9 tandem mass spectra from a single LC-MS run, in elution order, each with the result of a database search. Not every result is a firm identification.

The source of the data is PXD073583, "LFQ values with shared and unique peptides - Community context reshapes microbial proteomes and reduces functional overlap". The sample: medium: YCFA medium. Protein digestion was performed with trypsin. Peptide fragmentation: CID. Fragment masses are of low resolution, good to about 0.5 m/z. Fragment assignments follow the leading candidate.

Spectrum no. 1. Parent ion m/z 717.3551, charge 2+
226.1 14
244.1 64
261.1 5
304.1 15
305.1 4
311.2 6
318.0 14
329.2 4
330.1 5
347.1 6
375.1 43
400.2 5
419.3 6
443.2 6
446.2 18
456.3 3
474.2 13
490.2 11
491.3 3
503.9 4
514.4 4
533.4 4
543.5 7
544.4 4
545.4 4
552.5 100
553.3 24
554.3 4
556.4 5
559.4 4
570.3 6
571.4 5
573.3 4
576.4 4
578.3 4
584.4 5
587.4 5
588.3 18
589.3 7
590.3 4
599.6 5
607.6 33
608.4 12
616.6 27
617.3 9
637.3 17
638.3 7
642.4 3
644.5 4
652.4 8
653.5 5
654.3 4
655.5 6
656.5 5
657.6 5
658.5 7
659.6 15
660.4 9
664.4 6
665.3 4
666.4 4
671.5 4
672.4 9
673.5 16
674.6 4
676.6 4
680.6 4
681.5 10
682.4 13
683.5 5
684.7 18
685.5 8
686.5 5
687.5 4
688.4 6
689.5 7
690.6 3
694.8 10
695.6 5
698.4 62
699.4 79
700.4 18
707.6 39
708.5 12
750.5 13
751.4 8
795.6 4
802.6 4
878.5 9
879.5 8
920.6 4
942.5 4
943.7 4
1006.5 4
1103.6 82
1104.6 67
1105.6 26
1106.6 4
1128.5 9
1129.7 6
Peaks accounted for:
mz,ion
304.1,y2 +ER
419.3,y3 +D
490.2,y4 +A
637.3,y5 +M[Oxidation]
750.5,y6 +L
878.5,y7 +Q
1006.5,y8 +Q
1103.6,y9 +P
552.5,y9^2+
616.6,y10^2+ +Q
329.2,b3 +LSQ
682.4,b6 +PQQ
795.6,b7 +L
942.5,b8 +M[Oxidation]
1128.5,b10 +AD
311.2,b3-H2O
664.4,b6-H2O
707.6,prec-H2O^2+
491.3,y4 isotope
638.3,y5 isotope
683.5,b6 isotope
751.4,y6 isotope
1104.6,y9 isotope
ID: LSQPQQLM[Oxidation]ADER picked at isotope +2 [0.99]
PTMs: oxidation on M8
Elemental formula: C58H98N18O22S
Matched intensity: 36%
Cleavages seen: 9 of 11
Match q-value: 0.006
Protein's organism: Butyrivibrio fibrisolvens
Measured neutral mass: 1432.696 Da (M+2 peak)

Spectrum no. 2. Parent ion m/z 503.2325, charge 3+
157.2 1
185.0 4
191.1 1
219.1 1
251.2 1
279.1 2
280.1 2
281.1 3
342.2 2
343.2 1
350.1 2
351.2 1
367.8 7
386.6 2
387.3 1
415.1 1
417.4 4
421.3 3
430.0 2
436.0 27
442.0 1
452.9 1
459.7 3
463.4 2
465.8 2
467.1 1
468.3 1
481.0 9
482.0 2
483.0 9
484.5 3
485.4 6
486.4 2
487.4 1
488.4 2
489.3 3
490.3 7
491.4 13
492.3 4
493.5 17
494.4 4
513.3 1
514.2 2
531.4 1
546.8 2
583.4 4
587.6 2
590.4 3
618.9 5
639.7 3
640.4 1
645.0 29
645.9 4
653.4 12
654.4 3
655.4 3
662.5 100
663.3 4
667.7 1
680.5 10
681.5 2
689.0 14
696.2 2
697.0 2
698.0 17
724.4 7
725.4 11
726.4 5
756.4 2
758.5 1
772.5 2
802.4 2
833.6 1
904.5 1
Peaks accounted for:
mz,ion
367.8,y5^2+
489.3,y8^2+ +GAD
546.8,y9^2+ +N[Deamidated]
590.4,y10^2+ +S
618.9,y11^2+ +G
662.5,y12^2+ +S
698.0,y13^2+ +A
185.0,b2 +IA
653.4,y12-H2O^2+
436.0,y12-H2O^3+
689.0,y13-H2O^2+
756.4,b9-H2O
ID: IASGSN[Deamidated]GADYHWTK [0.95]
PTMs: deamidation on N6
Elemental formula: C66H94N18O23
Matched intensity: 47%
Cleavages seen: 7 of 13
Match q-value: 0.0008
Protein's organism: Butyrivibrio fibrisolvens
Measured neutral mass: 1506.676 Da

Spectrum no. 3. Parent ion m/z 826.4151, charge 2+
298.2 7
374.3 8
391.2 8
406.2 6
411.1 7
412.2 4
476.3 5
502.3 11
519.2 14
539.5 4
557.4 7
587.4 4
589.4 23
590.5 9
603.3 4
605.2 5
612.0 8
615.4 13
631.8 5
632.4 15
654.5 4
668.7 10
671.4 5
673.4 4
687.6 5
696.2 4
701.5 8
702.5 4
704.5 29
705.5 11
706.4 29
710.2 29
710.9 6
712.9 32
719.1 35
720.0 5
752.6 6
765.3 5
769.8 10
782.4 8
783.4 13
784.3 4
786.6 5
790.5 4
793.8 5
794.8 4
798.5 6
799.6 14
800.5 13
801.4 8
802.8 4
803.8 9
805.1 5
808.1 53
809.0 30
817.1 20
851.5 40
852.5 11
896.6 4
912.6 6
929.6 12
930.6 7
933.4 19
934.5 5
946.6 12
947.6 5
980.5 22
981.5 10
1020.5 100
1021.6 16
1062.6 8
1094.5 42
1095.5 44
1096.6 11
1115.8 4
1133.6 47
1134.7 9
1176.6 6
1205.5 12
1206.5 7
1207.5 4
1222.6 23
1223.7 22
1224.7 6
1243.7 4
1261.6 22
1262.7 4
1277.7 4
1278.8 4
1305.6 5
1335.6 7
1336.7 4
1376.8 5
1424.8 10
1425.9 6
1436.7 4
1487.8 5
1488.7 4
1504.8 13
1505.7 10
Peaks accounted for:
mz,ion
374.3,y3 +NIK
502.3,y4 +Q
589.4,y5 +S
704.5,y6 +D
851.5,y7 +F
980.5,y8 +E
1094.5,y9 +N
1222.6,y10 +Q
612.0,y10^2+
1335.6,y11 +L
668.7,y11^2+
1436.7,y12 +T
719.1,y12^2+
557.4,b5
671.4,b6 +N
800.5,b7 +E
947.6,b8 +F
1062.6,b9 +D
1277.7,b11 +SQ
1504.8,b13 +NI
298.2,b3-H2O
654.5,b6-NH3
782.4,b7-H2O
783.4,b7-NH3
929.6,b8-H2O
1487.8,b13-NH3
817.1,prec-H2O^2+
590.5,y5 isotope
705.5,y6 isotope
784.3,b7-NH3 isotope
801.4,b7 isotope
852.5,y7 isotope
981.5,y8 isotope
1223.7,y10 isotope
1336.7,y11 isotope
1488.7,b13-NH3 isotope
1505.7,b13 isotope
ID: LTTLQNEFDSQNIK picked at isotope +1 [0.90]
PTMs: none
Elemental formula: C71H115N19O26
Matched intensity: 39%
Cleavages seen: 11 of 13
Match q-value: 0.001
Protein's organism: Butyrivibrio fibrisolvens
Measured neutral mass: 1650.816 Da (M+1 peak)

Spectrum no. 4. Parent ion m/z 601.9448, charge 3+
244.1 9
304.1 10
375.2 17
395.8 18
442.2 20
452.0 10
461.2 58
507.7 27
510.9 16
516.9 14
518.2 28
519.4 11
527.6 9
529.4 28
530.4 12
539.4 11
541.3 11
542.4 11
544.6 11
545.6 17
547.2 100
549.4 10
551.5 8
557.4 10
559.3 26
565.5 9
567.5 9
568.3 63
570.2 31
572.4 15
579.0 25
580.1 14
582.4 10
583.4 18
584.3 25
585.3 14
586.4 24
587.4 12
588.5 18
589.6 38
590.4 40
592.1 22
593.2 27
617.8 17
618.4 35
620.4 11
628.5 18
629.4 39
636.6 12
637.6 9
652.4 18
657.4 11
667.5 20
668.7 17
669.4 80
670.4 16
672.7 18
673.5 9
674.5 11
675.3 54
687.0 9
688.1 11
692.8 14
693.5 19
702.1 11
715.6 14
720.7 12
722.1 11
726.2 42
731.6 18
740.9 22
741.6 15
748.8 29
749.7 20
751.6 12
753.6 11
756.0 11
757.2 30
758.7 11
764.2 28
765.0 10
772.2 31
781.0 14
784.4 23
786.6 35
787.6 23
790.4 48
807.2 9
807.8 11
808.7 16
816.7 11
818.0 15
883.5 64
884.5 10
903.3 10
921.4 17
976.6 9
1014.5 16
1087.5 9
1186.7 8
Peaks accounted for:
mz,ion
304.1,y2 +ER
375.2,y3 +A
547.2,y5 +N[Deamidated]G
618.4,y6 +A
675.3,y7 +G
790.4,y8 +D
395.8,y8^2+
921.4,y9 +M
461.2,y9^2+
510.9,y10^2+ +V
568.3,y11^2+ +D
617.8,y12^2+ +V
674.5,y13^2+ +L
731.6,y14^2+ +N
781.0,y15^2+ +V
244.1,b2 +DQ
570.2,b5 +VNL
669.4,b6 +V
784.4,b7 +D
883.5,b8 +V
442.2,b8^2+
1014.5,b9 +M
565.5,b10^2+ +D
629.4,b12^2+ +GA
687.0,b13^2+ +N[Deamidated]
715.6,b14^2+ +G
652.4,b6-NH3
670.4,b6 isotope
884.5,b8 isotope
ID: DQVNLVDVMDGAN[Deamidated]GAER [0.98]
PTMs: deamidation on N13
Elemental formula: C72H118N22O30S
Matched intensity: 42%
Cleavages seen: 14 of 16
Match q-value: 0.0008
Protein's organism: Butyrivibrio fibrisolvens
Measured neutral mass: 1802.813 Da

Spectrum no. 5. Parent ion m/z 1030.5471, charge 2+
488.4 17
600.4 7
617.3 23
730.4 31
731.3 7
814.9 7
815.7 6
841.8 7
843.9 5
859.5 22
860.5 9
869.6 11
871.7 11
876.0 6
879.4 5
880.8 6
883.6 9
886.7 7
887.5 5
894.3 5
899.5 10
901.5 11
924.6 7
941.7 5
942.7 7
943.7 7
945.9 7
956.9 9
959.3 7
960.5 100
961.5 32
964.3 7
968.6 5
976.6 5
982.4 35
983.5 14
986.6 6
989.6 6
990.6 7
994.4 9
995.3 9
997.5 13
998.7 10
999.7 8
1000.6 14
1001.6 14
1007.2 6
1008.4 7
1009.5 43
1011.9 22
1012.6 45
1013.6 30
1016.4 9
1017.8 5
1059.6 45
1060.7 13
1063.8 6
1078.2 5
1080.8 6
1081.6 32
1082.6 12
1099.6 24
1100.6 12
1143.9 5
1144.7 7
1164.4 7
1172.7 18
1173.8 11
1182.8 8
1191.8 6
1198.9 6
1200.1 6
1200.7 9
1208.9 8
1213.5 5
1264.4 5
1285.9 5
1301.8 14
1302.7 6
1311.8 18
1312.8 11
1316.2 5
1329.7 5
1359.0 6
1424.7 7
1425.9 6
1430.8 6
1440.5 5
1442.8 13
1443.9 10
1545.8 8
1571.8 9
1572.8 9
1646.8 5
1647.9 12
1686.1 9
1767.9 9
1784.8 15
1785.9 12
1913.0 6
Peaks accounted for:
mz,ion
488.4,y4
617.3,y5 +E
730.4,y6 +I
859.5,y7 +E
960.5,y8 +T
1059.6,y9 +V
1172.7,y10 +L
1301.8,y11 +E
1430.8,y12 +E
1545.8,y13 +D
1646.8,y14 +T
887.5,b8
1000.6,b9 +L
1099.6,b10 +V
1200.7,b11 +T
1329.7,b12 +E
1442.8,b13 +I
1571.8,b14 +E
1784.8,b16 +NV
1913.0,b17 +Q
1081.6,b10-H2O
1311.8,b12-H2O
1424.7,b13-H2O
1767.9,b16-NH3
731.3,y6 isotope
860.5,y7 isotope
961.5,y8 isotope
1060.7,y9 isotope
1082.6,b10-H2O isotope
1100.6,b10 isotope
1173.8,y10 isotope
1302.7,y11 isotope
1312.8,b12-H2O isotope
1425.9,b13-H2O isotope
1443.9,b13 isotope
1572.8,b14 isotope
1785.9,b16 isotope
ID: VTVLTDEELVTEIENVQK picked at isotope +1 [0.99]
PTMs: none
Elemental formula: C89H151N21O34
Matched intensity: 50%
Cleavages seen: 13 of 17
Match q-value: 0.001
Protein's organism: Butyrivibrio fibrisolvens
Measured neutral mass: 2059.080 Da (M+1 peak)

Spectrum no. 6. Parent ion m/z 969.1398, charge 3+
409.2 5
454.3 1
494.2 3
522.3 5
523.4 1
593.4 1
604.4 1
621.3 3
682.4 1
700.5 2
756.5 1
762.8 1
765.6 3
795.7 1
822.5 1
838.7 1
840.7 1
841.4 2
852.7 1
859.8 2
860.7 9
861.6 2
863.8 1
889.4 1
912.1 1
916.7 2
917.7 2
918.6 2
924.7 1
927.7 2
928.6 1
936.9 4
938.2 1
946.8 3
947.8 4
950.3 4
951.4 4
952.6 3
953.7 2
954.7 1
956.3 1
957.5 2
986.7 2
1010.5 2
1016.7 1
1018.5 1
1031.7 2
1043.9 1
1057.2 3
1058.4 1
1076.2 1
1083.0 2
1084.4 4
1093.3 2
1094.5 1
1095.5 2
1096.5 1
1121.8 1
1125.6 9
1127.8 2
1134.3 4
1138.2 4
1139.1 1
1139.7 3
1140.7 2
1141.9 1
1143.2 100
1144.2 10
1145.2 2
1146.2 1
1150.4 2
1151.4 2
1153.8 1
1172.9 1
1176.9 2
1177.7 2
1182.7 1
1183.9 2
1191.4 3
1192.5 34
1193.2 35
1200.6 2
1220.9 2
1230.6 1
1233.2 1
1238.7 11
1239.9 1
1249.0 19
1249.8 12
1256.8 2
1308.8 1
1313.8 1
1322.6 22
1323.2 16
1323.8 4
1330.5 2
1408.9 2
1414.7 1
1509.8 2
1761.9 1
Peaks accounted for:
mz,ion
927.7,y8
1139.7,y10 +PD
765.6,y13^2+ +N[Deamidated]FK
986.7,y17^2+
1143.2,y20^2+ +PTD
1249.0,y22^2+ +IV
1322.6,y23^2+ +F
409.2,b3 +NM[Oxidation]F
522.3,b4 +I
621.3,b5 +V
494.2,a4
1192.5,b10 or y21^2+
523.4,b4 isotope
928.6,y8 isotope
1140.7,y10 isotope
ID: NM[Oxidation]FIVPTDEELAN[Deamidated]FKPDFVVYNASK [0.65]; alternatively NM[Oxidation]FIVPTDEELANFKPDFVVYN[Deamidated]ASK [0.20]
Protein's organism: Butyrivibrio fibrisolvens
Measured neutral mass: 2904.398 Da

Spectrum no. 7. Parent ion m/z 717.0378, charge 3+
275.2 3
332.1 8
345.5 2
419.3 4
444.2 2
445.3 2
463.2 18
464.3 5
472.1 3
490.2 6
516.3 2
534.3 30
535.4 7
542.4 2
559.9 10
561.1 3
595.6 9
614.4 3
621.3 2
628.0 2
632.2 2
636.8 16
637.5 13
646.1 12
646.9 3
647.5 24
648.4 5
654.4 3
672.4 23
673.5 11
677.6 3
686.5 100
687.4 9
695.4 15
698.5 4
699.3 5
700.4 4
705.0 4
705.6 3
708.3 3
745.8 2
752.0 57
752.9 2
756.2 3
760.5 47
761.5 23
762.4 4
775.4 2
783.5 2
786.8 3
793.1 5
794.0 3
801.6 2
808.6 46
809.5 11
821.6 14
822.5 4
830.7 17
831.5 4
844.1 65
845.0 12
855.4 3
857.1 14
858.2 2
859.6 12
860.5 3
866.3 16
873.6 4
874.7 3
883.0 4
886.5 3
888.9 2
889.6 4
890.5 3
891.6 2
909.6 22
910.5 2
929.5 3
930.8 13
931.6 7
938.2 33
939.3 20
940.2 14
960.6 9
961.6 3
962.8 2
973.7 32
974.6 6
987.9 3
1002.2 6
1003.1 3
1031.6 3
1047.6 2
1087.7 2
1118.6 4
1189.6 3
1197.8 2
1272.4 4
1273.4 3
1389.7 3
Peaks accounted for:
mz,ion
275.2,y3 +AGK
332.1,y4 +G
463.2,y5 +M
534.3,y6 +A
647.5,y7 +L
760.5,y8 +I
859.6,y9 +V
960.6,y10 +T
1031.6,y11 +A
830.7,y19^2+
866.3,y20^2+ +A
419.3,b4
490.2,b5 +A
889.6,b10
1047.6,b12 +TG
1118.6,b13 +A
559.9,b13^2+
1189.6,b14 +A
595.6,b14^2+
646.1,b15^2+ +T
1389.7,b16 +V
695.4,b16^2+
752.0,b17^2+ +I
808.6,b18^2+ +L
844.1,b19^2+ +A
909.6,b20^2+ +M
938.2,b21^2+ +G
973.7,b22^2+ +A
821.6,y19-H2O^2+
857.1,y20-H2O^2+
636.8,b15-H2O^2+
686.5,b16-H2O^2+
464.3,y5 isotope
535.4,y6 isotope
648.4,y7 isotope
761.5,y8 isotope
860.5,y9 isotope
890.5,b10 isotope
961.6,y10 isotope
ID: N[Deamidated]GVFAGGDAVTGAATVILAMGAGK [0.95]
PTMs: deamidation on N1
Elemental formula: C93H153N25O31S
Matched intensity: 71%
Cleavages seen: 14 of 23
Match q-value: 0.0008
Protein's organism: Butyrivibrio fibrisolvens
Measured neutral mass: 2148.092 Da

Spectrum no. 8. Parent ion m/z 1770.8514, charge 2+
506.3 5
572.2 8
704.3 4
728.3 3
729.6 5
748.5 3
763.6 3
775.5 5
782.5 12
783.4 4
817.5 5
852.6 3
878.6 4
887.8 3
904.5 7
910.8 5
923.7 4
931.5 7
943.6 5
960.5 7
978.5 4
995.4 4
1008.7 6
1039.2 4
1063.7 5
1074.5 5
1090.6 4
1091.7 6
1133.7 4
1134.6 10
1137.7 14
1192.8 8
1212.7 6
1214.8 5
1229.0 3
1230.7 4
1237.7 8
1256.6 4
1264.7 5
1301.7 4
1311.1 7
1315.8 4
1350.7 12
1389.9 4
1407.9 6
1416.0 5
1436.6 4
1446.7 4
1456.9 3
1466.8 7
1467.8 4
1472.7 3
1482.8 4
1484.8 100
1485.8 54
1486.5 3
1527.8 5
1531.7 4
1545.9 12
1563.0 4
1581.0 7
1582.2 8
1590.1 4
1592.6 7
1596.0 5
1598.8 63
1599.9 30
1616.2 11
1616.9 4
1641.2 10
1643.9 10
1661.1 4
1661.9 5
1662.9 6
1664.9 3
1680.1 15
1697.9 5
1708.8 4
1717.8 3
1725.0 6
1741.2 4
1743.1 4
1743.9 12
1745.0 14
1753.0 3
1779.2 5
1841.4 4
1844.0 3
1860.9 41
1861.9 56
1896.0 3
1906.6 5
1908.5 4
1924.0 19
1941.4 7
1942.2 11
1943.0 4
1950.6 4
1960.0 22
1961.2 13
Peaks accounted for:
mz,ion
506.3,y4
782.5,y6 +FE
1008.7,y8 +LL
1137.7,y9 +E
1484.8,y12 +PSY
1598.8,y13 +N
1860.9,y15 +VY
1960.0,y16 +V
978.5,b9
1091.7,b10 +I
1192.8,b11 +T
1350.7,b13 +GT
1680.1,b16 +TEV
1779.2,b17 +V
1942.2,b18 +Y
878.6,y7-NH3
1466.8,y12-H2O
1743.9,y14-H2O
1745.0,y14-NH3
1844.0,y15-NH3
904.5,b8-NH3
960.5,b9-H2O
1074.5,b10-NH3
1661.9,b16-H2O
1662.9,b16-NH3
1924.0,b18-H2O
1063.7,a10
783.4,y6 isotope
1485.8,y12 isotope
1599.9,y13 isotope
1861.9,y15 isotope
1961.2,y16 isotope
ID: SNVDLTQYGITGTTEVVYNPSYELLFEEETK picked at isotope +1 [0.90]
PTMs: none
Elemental formula: C158H239N35O57
Matched intensity: 63%
Cleavages seen: 13 of 30
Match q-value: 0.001
Protein's organism: Butyrivibrio fibrisolvens
Measured neutral mass: 3539.688 Da (M+1 peak)

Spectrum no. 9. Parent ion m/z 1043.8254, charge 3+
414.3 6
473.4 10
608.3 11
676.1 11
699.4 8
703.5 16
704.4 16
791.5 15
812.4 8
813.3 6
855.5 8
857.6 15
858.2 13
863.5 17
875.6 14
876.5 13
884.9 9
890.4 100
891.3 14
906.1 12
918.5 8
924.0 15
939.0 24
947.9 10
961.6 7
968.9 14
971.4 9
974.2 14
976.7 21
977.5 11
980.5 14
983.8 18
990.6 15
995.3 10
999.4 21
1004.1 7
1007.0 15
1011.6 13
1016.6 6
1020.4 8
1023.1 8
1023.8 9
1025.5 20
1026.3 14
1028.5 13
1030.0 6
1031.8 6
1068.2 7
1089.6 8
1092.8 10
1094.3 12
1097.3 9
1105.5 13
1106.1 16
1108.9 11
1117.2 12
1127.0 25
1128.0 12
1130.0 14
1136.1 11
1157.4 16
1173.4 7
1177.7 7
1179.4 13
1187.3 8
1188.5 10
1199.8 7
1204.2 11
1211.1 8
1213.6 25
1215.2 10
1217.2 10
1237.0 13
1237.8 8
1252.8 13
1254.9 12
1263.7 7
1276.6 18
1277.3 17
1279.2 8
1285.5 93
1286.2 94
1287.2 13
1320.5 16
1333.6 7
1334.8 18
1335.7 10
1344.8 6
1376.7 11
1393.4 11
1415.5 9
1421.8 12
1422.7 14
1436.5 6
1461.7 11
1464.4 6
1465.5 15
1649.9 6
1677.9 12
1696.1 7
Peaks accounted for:
mz,ion
473.4,y4
703.5,y6 +ET
875.6,y8 +GD
990.6,y9 +D
1089.6,y10 +V
1263.7,y12 +SS
968.9,y19^2+
1105.5,y21^2+ +HH
1187.3,y22^2+ +Y
1237.0,y23^2+ +V
1285.5,y24^2+ +P
1334.8,y25^2+ +V
890.4,y25^3+
1464.4,y28^2+ +SGD
918.5,b9
1421.8,b14
1649.9,b16 +VE
1020.4,b20^2+
1127.0,b22^2+ +VD
1461.7,y14-NH3
1204.2,b24-H2O^2+
676.1,b13^2+ or y13^2+
976.7,b19^2+ or y28^3+
ID: AESGDVPVYHHTGAVEQSSSVDGDETLGRK picked at isotope +2 [0.95]
PTMs: none
Elemental formula: C130H203N39O51
Matched intensity: 31%
Cleavages seen: 15 of 29
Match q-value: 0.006
Protein's organism: Butyrivibrio fibrisolvens
Measured neutral mass: 3128.454 Da (M+2 peak)